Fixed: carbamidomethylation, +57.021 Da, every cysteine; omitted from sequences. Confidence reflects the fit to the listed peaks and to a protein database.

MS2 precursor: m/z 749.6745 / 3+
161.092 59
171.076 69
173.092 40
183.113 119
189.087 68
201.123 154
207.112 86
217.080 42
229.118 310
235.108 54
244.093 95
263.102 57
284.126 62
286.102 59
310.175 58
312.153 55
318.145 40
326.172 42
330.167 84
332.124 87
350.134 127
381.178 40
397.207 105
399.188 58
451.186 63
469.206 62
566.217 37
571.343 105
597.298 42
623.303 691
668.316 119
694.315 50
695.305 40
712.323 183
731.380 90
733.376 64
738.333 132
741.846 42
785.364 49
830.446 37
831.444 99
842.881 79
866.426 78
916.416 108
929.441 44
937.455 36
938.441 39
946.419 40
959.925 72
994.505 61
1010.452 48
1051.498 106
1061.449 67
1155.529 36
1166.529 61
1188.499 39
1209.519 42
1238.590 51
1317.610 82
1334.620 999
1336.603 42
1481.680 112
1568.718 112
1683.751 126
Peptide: LDTSFDSFPADNAKDPESYK (99%)
PTMs: none; Molecular formula: C99H143N23O37; Theoretical neutral mass: 2246.0015 Da; Intensity explained: 65%; Protein match: Gfo/Idh/MocA-like oxidoreductase N-terminal domain-containing protein (SMACR_06595, A0A8S8ZXE7); Species: Sordaria macrospora; Residues the ladder does not order: L1-D2, S4-F5, P16-E17, Y19-K20
Peak identities: 1334.620 is y12+; 623.303 is y5+; 229.118 is b2+; 201.123 is a2+; 738.333 is y6+; 350.134 is SFD internal; 1683.751 is y15+; 1568.718 is y14+; 1481.680 is y13+; 1051.498 is y9+; 397.207 is y3+; 332.124 is SFD-H2O internal; 207.112 is SF-CO internal; 330.167 is b3+; 1317.610 is y12-NH3+; 866.426 is y7+; 171.076 is TS-H2O internal; 189.087 is TS internal; 469.206 is PADNA internal; 1166.529 is y10+; 161.092 is TS-CO internal; 310.175 is y2+; 399.188 is b4-H2O+; 263.102 is FD internal; 312.153 is y5++; 235.108 is SF internal; 1010.452 is b9+; 597.298 is PADNAK internal; 217.080 is DT internal; 937.455 is y8+

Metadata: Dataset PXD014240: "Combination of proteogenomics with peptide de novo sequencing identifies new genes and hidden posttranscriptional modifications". Sample organism: Sordaria macrospora. Sample details: strain: R19027 (wild type); genotype: wild type; genome: PRJNA391581; material: mycelium; time: 7 days; medium: BMM liquid medium; method: trypsin digestion, pH 8. The protease used was trypsin.